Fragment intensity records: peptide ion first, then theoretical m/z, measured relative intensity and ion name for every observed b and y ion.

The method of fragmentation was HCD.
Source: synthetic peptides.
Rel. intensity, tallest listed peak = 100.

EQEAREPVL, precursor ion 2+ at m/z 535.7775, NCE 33
132.102/44 [y1], 231.170/4 [y2], 258.108/15 [b2], 328.223/9 [y3], 372.170/7 [b6++],
387.151/1 [b3], 420.696/3 [b7++], 470.230/1 [b8++], 613.367/16 [y5], 614.289/7 [b5],
684.404/44 [y6], 743.332/29 [b6], 813.446/100 [y7], 840.385/4 [b7], 939.453/17 [b8],
941.505/1 [y8]

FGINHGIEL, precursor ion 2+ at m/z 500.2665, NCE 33
132.102/94 [y1], 205.097/33 [b2], 261.145/10 [y2], 285.145/6 [b5++], 313.656/11 [b6++],
318.181/3 [b3], 370.198/3 [b7++], 432.224/4 [b4], 434.719/7 [b8++], 568.309/24 [y5],
569.283/26 [b5], 626.305/100 [b6], 682.352/23 [y6], 739.389/80 [b7], 795.436/16 [y7],
852.457/64 [y8], 868.431/63 [b8]

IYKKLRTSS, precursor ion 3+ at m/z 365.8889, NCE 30
106.050/5 [y1], 277.155/1 [b2], 346.208/7 [y6++], 410.256/41 [y7++], 450.231/10 [y4],
491.788/77 [y8++], 533.345/1 [b4], 563.315/38 [y5], 691.410/100 [y6], 819.505/9 [y7]

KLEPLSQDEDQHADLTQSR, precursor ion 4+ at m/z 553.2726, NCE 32
175.119/7 [y1], 234.644/1 [b4++], 242.186/5 [b2], 246.132/2 [y4++], 262.151/9 [y2],
291.186/3 [b5++], 334.703/8 [b6++], 371.229/46 [b3], 390.210/16 [y3], 464.236/28 [y8++],
468.282/63 [b4], 491.257/24 [y4], 514.897/1 [y13+++], 520.767/4 [b9++], 528.265/9 [y9++],
543.908/2 [y14+++], 581.366/57 [b5], 585.779/27 [y10++], 604.341/27 [y5], 613.954/7 [y16+++],
650.300/28 [y11++], 668.398/16 [b6], 707.813/100 [y12++], 719.368/37 [y6], 771.843/11 [y13++],
790.405/47 [y7], 796.456/2 [b7], 803.871/3 [b14++], 815.359/26 [y14++], 871.901/2 [y15++],
911.483/3 [b8], 927.464/21 [y8], 1055.523/3 [y9], 1170.550/2 [y10]

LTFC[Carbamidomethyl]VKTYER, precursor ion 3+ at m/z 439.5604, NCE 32
175.119/30 [y1], 215.139/15 [b2], 304.162/8 [y2], 348.687/6 [y5++], 398.222/6 [y6++],
467.225/21 [y3], 478.237/88 [y7++], 551.771/78 [y8++], 568.273/70 [y4], 602.295/65 [y9++],
696.367/100 [y5], 795.436/85 [y6], 955.467/72 [y7]

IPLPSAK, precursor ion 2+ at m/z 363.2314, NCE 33
147.113/8 [y1], 201.621/2 [y4++], 211.144/18 [b2], 218.150/11 [y2], 305.182/11 [y3],
306.689/12 [y6++], 402.235/100 [y4], 515.319/15 [y5], 612.372/18 [y6]

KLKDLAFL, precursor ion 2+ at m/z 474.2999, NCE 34
132.102/77 [y1], 242.186/11 [b2], 279.170/100 [y2], 335.218/8 [b6++], 350.207/1 [y3],
370.281/12 [b3], 408.753/14 [b7++], 485.308/10 [b4], 598.392/18 [b5], 669.429/100 [b6],
706.413/16 [y6], 816.498/50 [b7], 819.497/11 [y7]

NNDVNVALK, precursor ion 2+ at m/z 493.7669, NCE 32
147.113/47 [y1], 229.093/35 [b2], 260.197/37 [y2], 331.234/68 [y3], 344.120/20 [b3],
430.302/30 [y4], 443.188/4 [b4], 544.345/100 [y5], 557.231/2 [b5], 643.414/75 [y6],
656.300/2 [b6], 758.441/79 [y7], 872.484/18 [y8]

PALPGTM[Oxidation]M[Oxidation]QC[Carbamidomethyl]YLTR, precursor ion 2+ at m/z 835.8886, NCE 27
169.097/21 [b2], 276.167/2 [y2], 282.181/12 [b3], 379.234/2 [b4], 646.775/1 [y10++],
695.302/100 [y11++], 712.345/2 [y5], 751.844/16 [y12++], 987.439/2 [y7], 1134.474/1 [y8],
1235.522/1 [y9], 1292.543/4 [y10], 1389.596/22 [y11]

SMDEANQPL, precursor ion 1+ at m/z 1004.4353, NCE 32
132.102/30 [y1], 219.080/33 [b2], 229.155/100 [y2], 334.107/84 [b3], 357.213/4 [y3],
463.149/57 [b4], 534.186/48 [b5], 648.229/38 [b6], 776.288/51 [b7]

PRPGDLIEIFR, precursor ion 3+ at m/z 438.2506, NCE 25
175.119/8 [y1], 218.139/1 [y3++], 254.161/6 [b2], 262.135/17 [b5++], 318.677/17 [b6++],
322.187/12 [y2], 339.203/5 [y5++], 375.219/9 [b7++], 435.271/30 [y3], 439.740/7 [b8++],
523.262/28 [b5], 530.295/2 [y9++], 564.314/100 [y4], 608.346/4 [y10++], 636.346/89 [b6],
677.398/13 [y5], 749.430/10 [b7], 878.473/3 [b8]

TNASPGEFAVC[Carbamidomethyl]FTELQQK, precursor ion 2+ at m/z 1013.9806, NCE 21
147.113/2 [y1], 216.098/8 [b2], 275.171/7 [y2], 287.135/13 [b3], 374.167/29 [b4],
403.230/8 [y3], 471.220/2 [b5], 516.314/7 [y4], 528.241/1 [b6], 645.357/7 [y5],
657.284/9 [b7], 746.404/7 [y6], 804.352/8 [b8], 827.401/100 [y14++], 870.917/24 [y15++],
875.389/7 [b9], 893.473/7 [y7], 906.435/11 [y16++], 974.458/17 [b10], 1053.503/31 [y8],
1134.488/3 [b11], 1152.572/14 [y9], 1223.609/16 [y10], 1281.557/2 [b12], 1370.677/13 [y11],
1382.604/1 [b13], 1499.720/1 [y12], 1511.647/2 [b14], 1556.741/3 [y13], 1624.731/2 [b15],
1653.794/30 [y14], 1740.826/4 [y15], 1752.790/2 [b16]

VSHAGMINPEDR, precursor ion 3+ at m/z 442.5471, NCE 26
175.119/7 [y1], 258.624/52 [y4++], 290.146/11 [y2], 292.136/2 [b6++], 315.646/5 [y5++],
324.167/3 [b3], 348.679/1 [b7++], 395.204/4 [b4], 405.700/3 [b8++], 419.188/10 [y3],
452.225/7 [b5], 516.241/100 [y4], 583.266/57 [b6], 630.284/19 [y5], 696.350/24 [b7],
743.368/1 [y6], 810.393/8 [b8]